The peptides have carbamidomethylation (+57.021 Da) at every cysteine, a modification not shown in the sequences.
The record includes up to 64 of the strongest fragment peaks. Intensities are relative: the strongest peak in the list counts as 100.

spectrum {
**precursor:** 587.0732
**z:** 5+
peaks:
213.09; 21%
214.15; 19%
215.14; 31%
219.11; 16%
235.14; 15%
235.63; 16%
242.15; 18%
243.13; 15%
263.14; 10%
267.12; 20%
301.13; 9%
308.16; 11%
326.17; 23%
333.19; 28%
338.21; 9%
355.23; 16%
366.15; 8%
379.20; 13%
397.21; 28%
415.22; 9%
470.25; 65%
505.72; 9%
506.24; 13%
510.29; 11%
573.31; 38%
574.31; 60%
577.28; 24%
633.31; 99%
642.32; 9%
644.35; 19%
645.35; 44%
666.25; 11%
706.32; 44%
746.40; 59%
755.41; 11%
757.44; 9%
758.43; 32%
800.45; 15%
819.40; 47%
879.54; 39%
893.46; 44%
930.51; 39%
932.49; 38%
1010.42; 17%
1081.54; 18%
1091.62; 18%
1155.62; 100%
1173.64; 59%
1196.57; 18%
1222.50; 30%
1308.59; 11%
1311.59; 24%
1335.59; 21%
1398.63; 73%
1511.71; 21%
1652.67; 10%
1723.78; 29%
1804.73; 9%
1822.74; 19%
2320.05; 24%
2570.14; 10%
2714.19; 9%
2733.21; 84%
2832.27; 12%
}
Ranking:
* VVYSYHDTKDPDISDDSTFLYHSAR (0.99)
Modifications: none
Molecular formula: C130H187N33O45
Theoretical neutral mass: 2930.3359 Da
Intensity explained: 37%
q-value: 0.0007
Source protein: DOMON domain-containing protein (NEMVEDRAFT_v1g93717, A7RU62)
Location: 116-140
Order not fixed by the main ion series: S4-Y5, H6-D10, P11-D12, S17-T18, S23-R25
Peak annotations:
633.31,y5
2733.21,y23
1398.63,y12
470.25,y4
746.40,y6
893.46,y7
1723.78,y15
333.19,y3
1311.59,y11
2320.05,y20
326.17,int. PDI
1511.71,y13
1081.54,y9
1196.57,y10
235.63,y4++
2832.27,y24
2570.14,y22

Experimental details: Sample organism: Nematostella vectensis. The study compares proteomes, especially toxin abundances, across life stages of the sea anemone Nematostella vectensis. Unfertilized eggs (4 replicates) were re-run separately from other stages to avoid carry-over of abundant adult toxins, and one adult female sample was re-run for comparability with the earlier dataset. The sample was digested using trypsin. Measured on Q Exactive. Fragment m/z values are singly charged equivalents where a charge could be assigned, and as recorded otherwise.